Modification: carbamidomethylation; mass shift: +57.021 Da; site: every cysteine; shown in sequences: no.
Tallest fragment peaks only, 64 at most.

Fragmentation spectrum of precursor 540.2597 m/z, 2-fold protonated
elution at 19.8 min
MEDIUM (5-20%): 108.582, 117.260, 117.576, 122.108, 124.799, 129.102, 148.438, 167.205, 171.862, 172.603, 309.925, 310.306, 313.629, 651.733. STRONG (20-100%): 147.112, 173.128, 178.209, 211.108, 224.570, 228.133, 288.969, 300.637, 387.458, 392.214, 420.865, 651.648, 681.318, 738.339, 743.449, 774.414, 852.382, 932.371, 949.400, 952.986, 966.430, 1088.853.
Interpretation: INNGSW(+15.99)GSTK [75%]
Observed mass: 1078.505 Da
Ion assignments:
852.382  y8
738.339  y7
966.430  y9
392.214  y4
949.400  y9-NH3
681.318  y6
211.108  b2-NH3
147.112  y1
228.133  b2
129.102  y1-H2O

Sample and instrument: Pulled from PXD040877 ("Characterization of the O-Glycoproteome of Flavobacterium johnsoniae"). The sample is from Flavobacterium johnsoniae UW101. The sample: strain: UW101; extract: SDS-PAGE gel bands, trypsin digest. Peptides were produced with trypsin as the protease. Source instrument: Orbitrap Fusion Lumos.